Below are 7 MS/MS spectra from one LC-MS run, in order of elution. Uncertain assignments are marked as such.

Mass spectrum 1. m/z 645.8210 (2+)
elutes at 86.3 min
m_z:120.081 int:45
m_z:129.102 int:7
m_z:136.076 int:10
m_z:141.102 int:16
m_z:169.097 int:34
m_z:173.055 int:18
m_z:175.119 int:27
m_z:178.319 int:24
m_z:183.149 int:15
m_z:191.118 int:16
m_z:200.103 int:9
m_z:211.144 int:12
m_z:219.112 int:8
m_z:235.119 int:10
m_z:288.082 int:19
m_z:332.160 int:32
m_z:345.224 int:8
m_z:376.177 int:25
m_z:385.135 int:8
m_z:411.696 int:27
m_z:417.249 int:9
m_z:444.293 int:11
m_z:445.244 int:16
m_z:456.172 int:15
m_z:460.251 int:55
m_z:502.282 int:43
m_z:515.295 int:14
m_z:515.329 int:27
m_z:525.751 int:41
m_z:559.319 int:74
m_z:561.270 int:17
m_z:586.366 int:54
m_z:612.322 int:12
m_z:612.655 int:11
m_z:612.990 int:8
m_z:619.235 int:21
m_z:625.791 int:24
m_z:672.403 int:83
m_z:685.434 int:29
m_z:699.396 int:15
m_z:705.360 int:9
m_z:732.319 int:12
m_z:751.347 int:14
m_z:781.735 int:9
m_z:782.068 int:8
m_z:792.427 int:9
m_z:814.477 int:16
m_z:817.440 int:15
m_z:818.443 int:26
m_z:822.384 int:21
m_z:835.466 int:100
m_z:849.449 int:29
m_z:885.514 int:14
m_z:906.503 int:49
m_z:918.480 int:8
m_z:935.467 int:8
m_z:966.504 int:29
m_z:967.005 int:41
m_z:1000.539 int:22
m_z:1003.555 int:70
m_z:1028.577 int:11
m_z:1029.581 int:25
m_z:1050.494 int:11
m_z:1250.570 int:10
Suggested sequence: DGDPAYIVGLDR
Posterior probability: 0.99
Molecular formula: C56H87N15O20 | Cleavages seen: 8 of 11
Ion assignments:
  175.119 y1
  460.251 y4
  559.319 y5
  672.403 y6
  835.466 y7
  906.503 y8
  1003.555 y9
  502.282 y9^2
  173.055 b2
  288.082 b3
  385.135 b4
  456.172 b5
  619.235 b6
  732.319 b7
  818.443 y7-17
  445.244 y8-17^2
  141.102 internal PA-28
  169.097 internal PA
  332.160 internal PAY
  136.076 immonium Y

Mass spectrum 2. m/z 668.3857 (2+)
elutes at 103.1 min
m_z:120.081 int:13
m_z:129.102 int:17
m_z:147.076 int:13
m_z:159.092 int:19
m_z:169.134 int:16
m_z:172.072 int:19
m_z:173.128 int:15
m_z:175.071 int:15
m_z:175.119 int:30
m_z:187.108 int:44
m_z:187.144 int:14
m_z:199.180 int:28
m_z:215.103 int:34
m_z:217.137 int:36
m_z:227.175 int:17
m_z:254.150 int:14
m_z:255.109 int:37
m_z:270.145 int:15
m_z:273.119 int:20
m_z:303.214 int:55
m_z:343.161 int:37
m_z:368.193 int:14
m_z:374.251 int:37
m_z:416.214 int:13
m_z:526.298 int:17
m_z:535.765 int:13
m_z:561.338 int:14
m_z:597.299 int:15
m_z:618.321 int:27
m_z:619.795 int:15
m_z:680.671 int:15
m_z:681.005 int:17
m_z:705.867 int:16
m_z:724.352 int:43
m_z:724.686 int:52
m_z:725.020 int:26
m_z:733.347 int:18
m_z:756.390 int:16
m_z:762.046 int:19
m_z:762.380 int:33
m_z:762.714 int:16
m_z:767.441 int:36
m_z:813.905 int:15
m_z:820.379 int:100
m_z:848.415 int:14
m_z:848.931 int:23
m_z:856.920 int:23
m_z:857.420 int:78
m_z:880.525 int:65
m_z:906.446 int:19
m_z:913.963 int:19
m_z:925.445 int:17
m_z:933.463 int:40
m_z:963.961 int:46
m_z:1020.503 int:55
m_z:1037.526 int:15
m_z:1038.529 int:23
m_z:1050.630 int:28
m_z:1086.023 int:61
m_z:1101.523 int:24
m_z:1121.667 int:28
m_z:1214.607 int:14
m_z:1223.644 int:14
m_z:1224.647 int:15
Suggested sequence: DVAGIIIQHLEK
Posterior probability: 0.50
Could also be: DVAGIIIQHIEK (0.50)
Ion assignments for the first candidate:
  526.298 y4
  767.441 y6
  880.525 y7
  1050.630 y9
  1121.667 y10
  561.338 y10^2
  215.103 b2
  343.161 b4
  129.102 y1-18
  187.108 a2
Further peaks fit a co-eluting peptide: NGTLIMIDDDRILEHLSDEDKAR [z=4] - b2 172.072, y1 175.119, b3 273.119, y3 374.251, y5 618.321, y6 733.347, y7 820.379, y8 933.463

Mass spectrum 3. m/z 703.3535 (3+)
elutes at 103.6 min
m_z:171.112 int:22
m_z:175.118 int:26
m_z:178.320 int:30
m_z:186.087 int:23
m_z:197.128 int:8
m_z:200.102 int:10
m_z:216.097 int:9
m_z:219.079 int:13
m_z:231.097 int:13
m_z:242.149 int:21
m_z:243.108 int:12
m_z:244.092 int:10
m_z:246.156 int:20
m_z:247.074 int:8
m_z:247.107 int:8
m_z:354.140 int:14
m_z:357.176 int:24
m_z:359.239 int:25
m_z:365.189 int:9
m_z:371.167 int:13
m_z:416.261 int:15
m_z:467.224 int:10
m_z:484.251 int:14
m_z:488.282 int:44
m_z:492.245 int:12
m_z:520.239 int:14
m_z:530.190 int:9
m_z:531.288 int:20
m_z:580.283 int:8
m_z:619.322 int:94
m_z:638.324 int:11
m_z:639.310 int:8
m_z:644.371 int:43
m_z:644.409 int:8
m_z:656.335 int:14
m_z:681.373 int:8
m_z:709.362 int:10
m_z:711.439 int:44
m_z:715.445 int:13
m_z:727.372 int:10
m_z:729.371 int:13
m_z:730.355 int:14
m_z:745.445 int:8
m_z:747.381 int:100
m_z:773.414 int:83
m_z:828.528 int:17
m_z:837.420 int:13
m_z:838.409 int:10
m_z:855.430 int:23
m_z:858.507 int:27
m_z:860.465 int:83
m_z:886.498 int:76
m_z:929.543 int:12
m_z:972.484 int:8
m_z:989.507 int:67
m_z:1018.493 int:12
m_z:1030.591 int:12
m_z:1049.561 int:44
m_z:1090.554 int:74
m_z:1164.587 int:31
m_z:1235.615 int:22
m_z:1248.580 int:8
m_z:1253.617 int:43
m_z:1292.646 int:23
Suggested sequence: ANGQITAAQYTELQMELAR
Posterior probability: 0.99
Molecular formula: C89H146N26O31S | Cleavages seen: 16 of 18
Ion assignments:
  175.118 y1
  246.156 y2
  359.239 y3
  488.282 y4
  619.322 y5
  747.381 y6
  860.465 y7
  989.507 y8
  1090.554 y9
  1253.617 y10
  186.087 b2
  243.108 b3
  371.167 b4
  484.251 b5
  656.335 b7
  727.372 b8
  855.430 b9
  1018.493 b10
  1248.580 b12
  729.371 y6-18
  730.355 y6-17
  365.189 y6-18^2
  972.484 y8-17
  1235.615 y10-18
  354.140 b4-17
  467.224 b5-17
  638.324 b7-18
  639.310 b7-17
  709.362 b8-18
  837.420 b9-18
  838.409 b9-17
  200.102 internal AQ
  231.097 internal TE
  242.149 internal QI

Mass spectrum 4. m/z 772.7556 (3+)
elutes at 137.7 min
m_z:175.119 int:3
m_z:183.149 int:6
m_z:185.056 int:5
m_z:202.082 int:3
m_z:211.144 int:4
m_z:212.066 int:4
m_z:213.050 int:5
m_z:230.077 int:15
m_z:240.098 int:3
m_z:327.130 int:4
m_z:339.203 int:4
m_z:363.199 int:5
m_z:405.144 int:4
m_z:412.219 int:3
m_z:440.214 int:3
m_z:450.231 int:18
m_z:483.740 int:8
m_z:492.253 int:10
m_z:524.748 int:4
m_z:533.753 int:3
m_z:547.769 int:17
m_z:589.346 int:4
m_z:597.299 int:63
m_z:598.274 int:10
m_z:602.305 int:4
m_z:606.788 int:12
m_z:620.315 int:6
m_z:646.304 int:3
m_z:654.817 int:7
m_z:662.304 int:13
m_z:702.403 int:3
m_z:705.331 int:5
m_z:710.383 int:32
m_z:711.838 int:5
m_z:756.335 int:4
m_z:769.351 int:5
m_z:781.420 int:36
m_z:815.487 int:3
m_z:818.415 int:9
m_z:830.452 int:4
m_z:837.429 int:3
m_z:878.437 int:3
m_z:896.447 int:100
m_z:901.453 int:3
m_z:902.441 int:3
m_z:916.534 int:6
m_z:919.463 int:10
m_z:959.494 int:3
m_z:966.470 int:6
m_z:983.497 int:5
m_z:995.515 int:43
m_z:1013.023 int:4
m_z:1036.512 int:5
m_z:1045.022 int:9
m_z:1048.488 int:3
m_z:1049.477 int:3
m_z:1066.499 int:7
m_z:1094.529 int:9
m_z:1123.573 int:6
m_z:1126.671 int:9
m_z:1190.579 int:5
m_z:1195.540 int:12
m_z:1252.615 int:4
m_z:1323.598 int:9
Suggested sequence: HIGPAGSPIESGSPLTLLAEELK
Posterior probability: 0.90
Molecular formula: C103H170N26O34 | Cleavages seen: 7 of 22
Ion assignments:
  702.403 y6
  815.487 y7
  916.534 y8
  1126.671 y10
  620.315 b7
  830.452 b9
  959.494 b10
  1190.579 b13
  602.305 b7-18
Further peaks fit a co-eluting peptide: DNPIQHLTM[+15.9949]EQVDAIFSSTR [z=3] - y1 175.119, b2 230.077, b3 327.130, y3 363.199, b4 440.214, y4 450.231, y5 597.299, b6 705.331, y6 710.383, y7 781.420, b7 818.415, y8 896.447, b8 919.463, y9 995.515, b9 1066.499, y10 1123.573, b10 1195.540, y11 1252.615, b11 1323.598

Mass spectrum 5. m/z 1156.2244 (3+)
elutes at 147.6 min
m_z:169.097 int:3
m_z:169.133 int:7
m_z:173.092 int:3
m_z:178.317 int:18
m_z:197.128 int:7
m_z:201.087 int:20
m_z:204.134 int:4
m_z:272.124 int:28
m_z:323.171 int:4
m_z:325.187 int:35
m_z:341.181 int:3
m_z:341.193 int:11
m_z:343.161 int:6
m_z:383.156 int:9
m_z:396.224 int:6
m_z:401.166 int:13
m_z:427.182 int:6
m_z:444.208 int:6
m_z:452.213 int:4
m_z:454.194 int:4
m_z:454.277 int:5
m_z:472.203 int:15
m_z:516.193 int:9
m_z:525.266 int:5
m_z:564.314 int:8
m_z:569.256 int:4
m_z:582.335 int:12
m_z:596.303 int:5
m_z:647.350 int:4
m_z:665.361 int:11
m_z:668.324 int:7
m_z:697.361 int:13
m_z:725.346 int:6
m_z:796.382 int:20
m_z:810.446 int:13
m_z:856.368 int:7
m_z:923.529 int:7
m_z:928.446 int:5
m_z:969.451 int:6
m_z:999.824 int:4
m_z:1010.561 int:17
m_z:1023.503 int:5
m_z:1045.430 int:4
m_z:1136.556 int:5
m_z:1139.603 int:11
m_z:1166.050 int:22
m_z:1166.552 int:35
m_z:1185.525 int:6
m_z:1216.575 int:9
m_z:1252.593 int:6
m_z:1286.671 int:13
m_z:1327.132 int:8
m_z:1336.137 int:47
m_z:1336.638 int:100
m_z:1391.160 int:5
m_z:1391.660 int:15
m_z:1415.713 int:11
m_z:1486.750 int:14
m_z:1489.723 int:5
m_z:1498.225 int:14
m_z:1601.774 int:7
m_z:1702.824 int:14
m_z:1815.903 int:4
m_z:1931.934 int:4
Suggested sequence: AEAEAPVQPAATPSSEDITDAEFESLLDQLHGK
Posterior probability: 0.99
Molecular formula: C149H232N38O57 | Cleavages seen: 24 of 32
Ion assignments:
  204.134 y2
  341.193 y3
  454.277 y4
  582.335 y5
  697.361 y6
  810.446 y7
  923.529 y8
  1010.561 y9
  1139.603 y10
  1286.671 y11
  1415.713 y12
  1486.750 y13
  1601.774 y14
  1702.824 y15
  1815.903 y16
  1166.050 y21^2
  1216.575 y22^2
  1336.137 y25^2
  1498.225 y28^2
  201.087 b2
  272.124 b3
  401.166 b4
  472.203 b5
  569.256 b6
  668.324 b7
  796.382 b8
  1136.556 b12
  1327.132 y25-18^2
  1391.160 y26-18^2
  1391.660 y26-17^2
  1489.723 y28-17^2
  383.156 b4-18
  454.194 b5-18
  173.092 a2
  444.208 a5
  169.097 internal AP
  169.133 internal PV-28
  197.128 internal PV
  325.187 internal PVQ
  341.181 internal PAAT
  396.224 internal APVQ
  516.193 internal PSSED
  525.266 internal PAATPS
  564.314 internal PVQPAA
  1166.552 y21^2 isotope
  1336.638 y25^2 isotope

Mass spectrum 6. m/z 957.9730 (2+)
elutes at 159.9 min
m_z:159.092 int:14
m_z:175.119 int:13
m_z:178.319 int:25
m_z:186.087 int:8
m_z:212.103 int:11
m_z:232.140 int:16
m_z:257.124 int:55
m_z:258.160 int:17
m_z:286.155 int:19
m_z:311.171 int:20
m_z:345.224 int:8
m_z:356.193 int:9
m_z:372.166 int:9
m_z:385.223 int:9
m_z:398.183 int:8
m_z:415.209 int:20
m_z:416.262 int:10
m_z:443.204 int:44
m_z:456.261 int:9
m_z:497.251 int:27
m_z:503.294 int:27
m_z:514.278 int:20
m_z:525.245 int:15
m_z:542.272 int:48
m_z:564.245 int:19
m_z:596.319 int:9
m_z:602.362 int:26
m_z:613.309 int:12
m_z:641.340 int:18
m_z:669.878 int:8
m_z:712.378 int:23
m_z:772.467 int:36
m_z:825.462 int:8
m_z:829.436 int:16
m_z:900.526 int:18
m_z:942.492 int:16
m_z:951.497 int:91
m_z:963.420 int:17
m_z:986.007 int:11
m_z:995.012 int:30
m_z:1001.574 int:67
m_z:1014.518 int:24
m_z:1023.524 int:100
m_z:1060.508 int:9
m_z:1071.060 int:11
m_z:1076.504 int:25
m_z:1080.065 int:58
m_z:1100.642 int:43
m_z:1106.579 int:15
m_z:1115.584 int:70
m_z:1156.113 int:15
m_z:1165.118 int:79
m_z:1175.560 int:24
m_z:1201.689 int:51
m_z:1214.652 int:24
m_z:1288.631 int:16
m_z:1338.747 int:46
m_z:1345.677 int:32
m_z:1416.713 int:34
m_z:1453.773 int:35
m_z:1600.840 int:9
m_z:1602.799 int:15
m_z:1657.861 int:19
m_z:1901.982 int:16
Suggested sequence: NPTWAGLVLAMDELNDR
Posterior probability: 0.90
Molecular formula: C83H131N23O27S | Cleavages seen: 7 of 16
Ion assignments:
  175.119 y1
  963.420 y8
  1076.504 y9
  1345.677 y12
  1416.713 y13
  1602.799 y14
  212.103 b2
  159.092 immonium W
Further peaks fit a co-eluting peptide: AGQWVVAIGSPFGFDHTVTQGIVSAIGR [z=3] - y2 232.140, b3 257.124, y3 345.224, y4 416.262, b4 443.204, y5 503.294, b5 542.272, y6 602.362, b6 641.340, b7 712.378, y8 772.467, b8 825.462, y9 900.526, y10 1001.574, y11 1100.642, y12 1201.689, y13 1338.747, y14 1453.773, y15 1600.840, y16 1657.861, y18 1901.982

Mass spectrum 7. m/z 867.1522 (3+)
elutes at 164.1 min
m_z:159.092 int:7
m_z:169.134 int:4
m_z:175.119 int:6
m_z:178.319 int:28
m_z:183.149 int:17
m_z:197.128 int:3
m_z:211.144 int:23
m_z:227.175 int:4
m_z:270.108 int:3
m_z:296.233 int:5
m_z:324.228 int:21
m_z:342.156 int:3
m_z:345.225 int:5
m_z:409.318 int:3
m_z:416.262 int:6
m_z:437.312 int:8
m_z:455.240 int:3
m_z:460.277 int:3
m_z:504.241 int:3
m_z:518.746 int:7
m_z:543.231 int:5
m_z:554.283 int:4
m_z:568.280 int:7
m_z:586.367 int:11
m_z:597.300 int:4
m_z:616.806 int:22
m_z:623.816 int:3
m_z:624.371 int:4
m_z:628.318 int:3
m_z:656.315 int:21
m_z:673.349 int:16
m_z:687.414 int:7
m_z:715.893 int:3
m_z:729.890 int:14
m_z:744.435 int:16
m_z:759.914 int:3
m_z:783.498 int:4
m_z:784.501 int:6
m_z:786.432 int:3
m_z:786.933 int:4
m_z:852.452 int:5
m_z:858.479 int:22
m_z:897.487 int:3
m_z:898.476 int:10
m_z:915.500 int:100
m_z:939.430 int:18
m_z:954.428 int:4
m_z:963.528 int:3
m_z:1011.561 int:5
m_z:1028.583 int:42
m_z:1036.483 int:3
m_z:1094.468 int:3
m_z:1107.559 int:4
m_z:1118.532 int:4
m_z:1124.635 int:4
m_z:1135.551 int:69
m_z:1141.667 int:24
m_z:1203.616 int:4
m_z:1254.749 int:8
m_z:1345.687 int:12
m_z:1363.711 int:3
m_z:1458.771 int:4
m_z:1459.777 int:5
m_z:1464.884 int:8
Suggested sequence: NSGFHLPDAPVPLILLGNGTGLAGLR
Posterior probability: 0.99
Molecular formula: C118H191N33O33 | Cleavages seen: 17 of 25
Ion assignments:
  175.119 y1
  345.225 y3
  416.262 y4
  586.367 y6
  687.414 y7
  744.435 y8
  858.479 y9
  915.500 y10
  1028.583 y11
  1141.667 y12
  1254.749 y13
  1464.884 y15
  543.231 b5
  656.315 b6
  939.430 b9
  1036.483 b10
  518.746 b10^2
  1135.551 b11
  568.280 b11^2
  616.806 b12^2
  1345.687 b13
  673.349 b13^2
  1458.771 b14
  729.890 b14^2
  786.432 b15^2
  897.487 y10-18
  898.476 y10-17
  1011.561 y11-17
  1124.635 y12-17
  1118.532 b11-17
  628.318 a6
  1107.559 a11
  169.134 internal PV-28
  183.149 internal LP-28
  197.128 internal PV
  211.144 internal LP
  227.175 internal LI
  324.228 internal PLI
  342.156 internal GFH
  437.312 internal PLIL
  455.240 internal GFHL
  786.933 b15^2 isotope
  1459.777 b14 isotope

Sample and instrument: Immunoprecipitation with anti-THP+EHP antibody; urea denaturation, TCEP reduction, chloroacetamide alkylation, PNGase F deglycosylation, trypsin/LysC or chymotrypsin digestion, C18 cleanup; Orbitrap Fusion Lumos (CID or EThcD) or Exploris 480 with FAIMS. Sample conditions: organism: Homo sapiens; method: Orbitrap Fusion Lumos, trypsin digest, EThcD. The proteins underwent trypsin digestion. Fragmentation | HCD.